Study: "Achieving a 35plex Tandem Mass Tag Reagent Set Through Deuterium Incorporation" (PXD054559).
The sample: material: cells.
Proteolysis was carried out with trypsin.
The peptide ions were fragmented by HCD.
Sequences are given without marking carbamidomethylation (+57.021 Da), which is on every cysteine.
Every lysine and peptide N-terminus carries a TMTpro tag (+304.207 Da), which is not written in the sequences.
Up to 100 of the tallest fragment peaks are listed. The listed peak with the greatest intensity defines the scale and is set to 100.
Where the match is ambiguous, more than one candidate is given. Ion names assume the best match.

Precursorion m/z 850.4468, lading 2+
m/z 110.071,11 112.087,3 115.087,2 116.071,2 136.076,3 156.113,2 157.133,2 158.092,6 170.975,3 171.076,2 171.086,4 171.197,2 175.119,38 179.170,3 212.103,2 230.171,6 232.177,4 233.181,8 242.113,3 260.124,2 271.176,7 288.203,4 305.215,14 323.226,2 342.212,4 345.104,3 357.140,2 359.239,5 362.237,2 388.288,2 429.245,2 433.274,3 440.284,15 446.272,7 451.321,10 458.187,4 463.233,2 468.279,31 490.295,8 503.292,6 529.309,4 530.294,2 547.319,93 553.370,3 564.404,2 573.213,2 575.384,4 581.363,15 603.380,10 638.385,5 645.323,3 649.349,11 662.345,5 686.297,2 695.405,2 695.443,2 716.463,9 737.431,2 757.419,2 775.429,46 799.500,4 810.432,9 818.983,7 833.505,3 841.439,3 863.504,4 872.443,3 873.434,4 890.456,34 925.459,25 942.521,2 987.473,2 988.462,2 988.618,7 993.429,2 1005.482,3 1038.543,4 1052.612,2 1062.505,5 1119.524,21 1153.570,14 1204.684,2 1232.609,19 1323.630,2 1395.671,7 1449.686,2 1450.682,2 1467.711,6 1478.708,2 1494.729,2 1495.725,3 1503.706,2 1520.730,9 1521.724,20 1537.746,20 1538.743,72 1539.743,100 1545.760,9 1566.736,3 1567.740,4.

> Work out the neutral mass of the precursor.
First m/z − 1.00728, then × 2: 1698.879 Da.

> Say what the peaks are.
ion	m/z
Imm-R-NH3	112.087
Imm-Y	136.076
y1-NH3	158.092
y1	175.119
int. TSA-H2O	242.113
int. TSA	260.124
y2-NH3	271.176
y2	288.203
tag ion	305.215
y3-NH3	342.212
int. GGDD	345.104
y3	359.239
y4-NH3	429.245
a1	440.284
y4	446.272
b1	468.279
y5-H2O	529.309
y5-NH3	530.294
y5	547.319
a2	553.370
b2	581.363
b3	638.385
y6-NH3	645.323
y6	662.345
b4	695.405
y7-H2O	757.419
y7	775.429
b5	810.432
parent-H2O²⁺	841.439
y8-H2O	872.443
y8-NH3	873.434
y8	890.456
b6	925.459
y9-H2O	987.473
y9-NH3	988.462
y9	1005.482
b7	1038.543
y10	1062.505
y11	1119.524
b8	1153.570
y12	1232.609
b10-H2O	1323.630

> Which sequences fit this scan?
1. YLGGDDLDTSAIR, 99%

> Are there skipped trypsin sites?
No, none.

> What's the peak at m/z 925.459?
m/z 925.459 is assigned as b6, that is, the first 6 residues (YLGGDD), charge 1+.